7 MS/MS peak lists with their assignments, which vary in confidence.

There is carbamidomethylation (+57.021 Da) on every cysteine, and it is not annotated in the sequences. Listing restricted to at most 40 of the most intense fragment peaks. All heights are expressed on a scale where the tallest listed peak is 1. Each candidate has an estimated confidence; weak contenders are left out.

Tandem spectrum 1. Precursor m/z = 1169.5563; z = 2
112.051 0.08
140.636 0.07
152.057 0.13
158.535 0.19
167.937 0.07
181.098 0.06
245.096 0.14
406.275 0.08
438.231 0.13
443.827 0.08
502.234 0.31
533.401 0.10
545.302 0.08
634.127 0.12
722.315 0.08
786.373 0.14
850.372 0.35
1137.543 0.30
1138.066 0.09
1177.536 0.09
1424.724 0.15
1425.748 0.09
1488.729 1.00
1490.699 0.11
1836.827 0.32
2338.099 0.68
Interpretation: M[+15.9949]PSAVGYQPTLAEEM[+15.9949]GVLQER
Est. probability: 90%
Next best: none found
Fragment annotation:
112.051 0.08 [?]
140.636 0.07 [?]
152.057 0.13 [?]
158.535 0.19 [?]
167.937 0.07 [?]
181.098 0.06 [b2-CH4SO]
245.096 0.14 [b2]
406.275 0.08 [?]
438.231 0.13 [b5-CH4SO]
443.827 0.08 [?]
502.234 0.31 [b5]
533.401 0.10 [?]
545.302 0.08 [y4]
634.127 0.12 [?]
722.315 0.08 [b7]
786.373 0.14 [b8-CH4SO]
850.372 0.35 [b8]
1137.543 0.30 [?]
1138.066 0.09 [?]
1177.536 0.09 [y10]
1424.724 0.15 [y13-CH4SO]
1425.748 0.09 [?]
1488.729 1.00 [y13]
1490.699 0.11 [b14]
1836.827 0.32 [?]
2338.099 0.68 [precursor]

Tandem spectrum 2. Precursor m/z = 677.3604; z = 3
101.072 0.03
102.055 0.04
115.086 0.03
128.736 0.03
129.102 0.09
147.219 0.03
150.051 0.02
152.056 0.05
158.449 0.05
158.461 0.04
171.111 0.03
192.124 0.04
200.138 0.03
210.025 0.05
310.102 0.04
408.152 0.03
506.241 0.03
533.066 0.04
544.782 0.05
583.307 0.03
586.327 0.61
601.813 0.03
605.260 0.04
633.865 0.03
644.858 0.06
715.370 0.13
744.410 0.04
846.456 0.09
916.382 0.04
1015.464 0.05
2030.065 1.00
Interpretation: [-17.0265]-QVQHELKLENIEPVQSR
Est. probability: 90%
Next best: none found
Fragment annotation:
101.072 0.03 [immonium Q]
102.055 0.04 [immonium E]
115.086 0.03 [?]
128.736 0.03 [?]
129.102 0.09 [?]
147.219 0.03 [?]
150.051 0.02 [?]
152.056 0.05 [?]
158.449 0.05 [?]
158.461 0.04 [?]
171.111 0.03 [?]
192.124 0.04 [?]
200.138 0.03 [?]
210.025 0.05 [?]
310.102 0.04 [?]
408.152 0.03 [?]
506.241 0.03 [?]
533.066 0.04 [?]
544.782 0.05 [b9 2+]
583.307 0.03 [?]
586.327 0.61 [y5]
601.813 0.03 [b10 2+]
605.260 0.04 [b5]
633.865 0.03 [?]
644.858 0.06 [?]
715.370 0.13 [y6]
744.410 0.04 [?]
846.456 0.09 [b7]
916.382 0.04 [?]
1015.464 0.05 [?]
2030.065 1.00 [precursor]

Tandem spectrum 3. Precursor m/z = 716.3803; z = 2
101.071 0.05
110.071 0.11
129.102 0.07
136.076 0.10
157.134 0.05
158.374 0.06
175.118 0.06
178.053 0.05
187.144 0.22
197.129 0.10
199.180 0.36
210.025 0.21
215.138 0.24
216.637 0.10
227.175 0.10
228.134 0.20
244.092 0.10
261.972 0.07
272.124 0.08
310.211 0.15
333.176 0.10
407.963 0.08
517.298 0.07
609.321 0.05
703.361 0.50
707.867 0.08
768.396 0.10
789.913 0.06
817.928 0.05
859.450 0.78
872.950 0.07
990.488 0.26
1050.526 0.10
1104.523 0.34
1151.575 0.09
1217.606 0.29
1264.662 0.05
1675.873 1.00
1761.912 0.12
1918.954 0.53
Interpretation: ITLNMGVGEAIADK
Est. probability: 99%
Next best: none found
Fragment annotation:
101.071 0.05 [?]
110.071 0.11 [?]
129.102 0.07 [y1-H2O]
136.076 0.10 [?]
157.134 0.05 [?]
158.374 0.06 [?]
175.118 0.06 [?]
178.053 0.05 [?]
187.144 0.22 [a2]
197.129 0.10 [b2-H2O]
199.180 0.36 [?]
210.025 0.21 [?]
215.138 0.24 [b2]
216.637 0.10 [?]
227.175 0.10 [?]
228.134 0.20 [int(LN)]
244.092 0.10 [?]
261.972 0.07 [?]
272.124 0.08 [?]
310.211 0.15 [b3-H2O]
333.176 0.10 [y3]
407.963 0.08 [?]
517.298 0.07 [y5]
609.321 0.05 [?]
703.361 0.50 [y7]
707.867 0.08 [precursor-NH3 2+]
768.396 0.10 [b8-H2O]
789.913 0.06 [?]
817.928 0.05 [?]
859.450 0.78 [y9]
872.950 0.07 [?]
990.488 0.26 [y10]
1050.526 0.10 [?]
1104.523 0.34 [y11]
1151.575 0.09 [?]
1217.606 0.29 [y12]
1264.662 0.05 [?]
1675.873 1.00 [?]
1761.912 0.12 [?]
1918.954 0.53 [?]

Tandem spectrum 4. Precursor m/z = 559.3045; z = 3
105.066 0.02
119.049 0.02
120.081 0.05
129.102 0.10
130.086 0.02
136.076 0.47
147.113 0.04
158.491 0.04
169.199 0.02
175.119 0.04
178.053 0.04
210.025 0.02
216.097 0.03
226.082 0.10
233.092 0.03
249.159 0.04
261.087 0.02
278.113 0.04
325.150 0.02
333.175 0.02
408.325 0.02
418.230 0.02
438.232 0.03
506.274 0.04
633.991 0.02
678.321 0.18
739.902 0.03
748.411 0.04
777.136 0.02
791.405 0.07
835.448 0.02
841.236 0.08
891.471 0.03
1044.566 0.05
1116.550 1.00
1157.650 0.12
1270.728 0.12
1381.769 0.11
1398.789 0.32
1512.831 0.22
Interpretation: YNQLIRIEEALGEK
Est. probability: 99%
Next best: none found
Fragment annotation:
105.066 0.02 [?]
119.049 0.02 [?]
120.081 0.05 [?]
129.102 0.10 [y1-H2O]
130.086 0.02 [y1-NH3]
136.076 0.47 [immonium Y]
147.113 0.04 [y1]
158.491 0.04 [?]
169.199 0.02 [?]
175.119 0.04 [?]
178.053 0.04 [?]
210.025 0.02 [?]
216.097 0.03 [?]
226.082 0.10 [?]
233.092 0.03 [?]
249.159 0.04 [?]
261.087 0.02 [b2-NH3]
278.113 0.04 [b2]
325.150 0.02 [?]
333.175 0.02 [y3]
408.325 0.02 [?]
418.230 0.02 [?]
438.232 0.03 [?]
506.274 0.04 [?]
633.991 0.02 [?]
678.321 0.18 [?]
739.902 0.03 [?]
748.411 0.04 [y13-NH3 2+]
777.136 0.02 [?]
791.405 0.07 [?]
835.448 0.02 [?]
841.236 0.08 [?]
891.471 0.03 [?]
1044.566 0.05 [y9]
1116.550 1.00 [?]
1157.650 0.12 [y10]
1270.728 0.12 [y11]
1381.769 0.11 [y12-NH3]
1398.789 0.32 [y12]
1512.831 0.22 [y13]

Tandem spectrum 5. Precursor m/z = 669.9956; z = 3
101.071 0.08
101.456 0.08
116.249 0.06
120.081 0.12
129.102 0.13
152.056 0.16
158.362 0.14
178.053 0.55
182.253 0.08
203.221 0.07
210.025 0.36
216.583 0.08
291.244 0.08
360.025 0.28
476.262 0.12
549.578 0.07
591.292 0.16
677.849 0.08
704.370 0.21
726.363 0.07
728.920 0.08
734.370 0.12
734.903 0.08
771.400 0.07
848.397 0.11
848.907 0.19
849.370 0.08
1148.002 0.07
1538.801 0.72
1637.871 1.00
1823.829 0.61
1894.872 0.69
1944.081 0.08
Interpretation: IAQEDCRNGFLLDGFPR
Est. probability: 90%
Next best: none found
Fragment annotation:
101.071 0.08 [immonium Q]
101.456 0.08 [?]
116.249 0.06 [?]
120.081 0.12 [immonium F]
129.102 0.13 [?]
152.056 0.16 [?]
158.362 0.14 [?]
178.053 0.55 [?]
182.253 0.08 [?]
203.221 0.07 [?]
210.025 0.36 [?]
216.583 0.08 [?]
291.244 0.08 [?]
360.025 0.28 [?]
476.262 0.12 [y4]
549.578 0.07 [?]
591.292 0.16 [y5]
677.849 0.08 [?]
704.370 0.21 [y6]
726.363 0.07 [y12 2+]
728.920 0.08 [?]
734.370 0.12 [?]
734.903 0.08 [?]
771.400 0.07 [?]
848.397 0.11 [y14 2+]
848.907 0.19 [?]
849.370 0.08 [?]
1148.002 0.07 [?]
1538.801 0.72 [?]
1637.871 1.00 [?]
1823.829 0.61 [y15]
1894.872 0.69 [y16]
1944.081 0.08 [?]

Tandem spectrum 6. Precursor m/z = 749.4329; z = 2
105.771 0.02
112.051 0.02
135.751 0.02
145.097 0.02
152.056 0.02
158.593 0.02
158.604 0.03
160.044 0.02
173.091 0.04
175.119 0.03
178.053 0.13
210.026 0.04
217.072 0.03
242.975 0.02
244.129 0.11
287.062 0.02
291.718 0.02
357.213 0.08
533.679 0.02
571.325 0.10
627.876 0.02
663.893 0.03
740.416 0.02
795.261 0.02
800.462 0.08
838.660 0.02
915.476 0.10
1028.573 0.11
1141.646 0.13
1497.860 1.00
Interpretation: TAAILLDTKGPEIR
Est. probability: 99%
Next best: none found
Fragment annotation:
105.771 0.02 [?]
112.051 0.02 [?]
135.751 0.02 [?]
145.097 0.02 [a2]
152.056 0.02 [?]
158.593 0.02 [?]
158.604 0.03 [?]
160.044 0.02 [?]
173.091 0.04 [b2]
175.119 0.03 [y1]
178.053 0.13 [?]
210.026 0.04 [?]
217.072 0.03 [?]
242.975 0.02 [?]
244.129 0.11 [b3]
287.062 0.02 [?]
291.718 0.02 [?]
357.213 0.08 [b4]
533.679 0.02 [?]
571.325 0.10 [y5]
627.876 0.02 [y11 2+]
663.893 0.03 [?]
740.416 0.02 [?]
795.261 0.02 [?]
800.462 0.08 [y7]
838.660 0.02 [?]
915.476 0.10 [y8]
1028.573 0.11 [y9]
1141.646 0.13 [y10]
1497.860 1.00 [precursor]

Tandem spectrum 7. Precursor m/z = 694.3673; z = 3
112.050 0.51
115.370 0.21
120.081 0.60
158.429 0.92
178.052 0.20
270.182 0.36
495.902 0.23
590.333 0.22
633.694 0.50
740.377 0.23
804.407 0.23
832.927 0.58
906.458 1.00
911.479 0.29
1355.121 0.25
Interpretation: VGLFGGAGVGKTVNM[+15.9949]M[+15.9949]ELIR
Est. probability: 60%
Next best: none found
Fragment annotation:
112.050 0.51 [?]
115.370 0.21 [?]
120.081 0.60 [immonium F]
158.429 0.92 [?]
178.052 0.20 [?]
270.182 0.36 [b3]
495.902 0.23 [?]
590.333 0.22 [?]
633.694 0.50 [?]
740.377 0.23 [y13 2+]
804.407 0.23 [y15 2+]
832.927 0.58 [y16 2+]
906.458 1.00 [y17 2+]
911.479 0.29 [?]
1355.121 0.25 [?]

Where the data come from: Source organism: Escherichia coli. The proteins were cleaved with trypsin. The data come from Q Exactive Plus. Charge deconvolution was applied to those fragments whose charge was readable.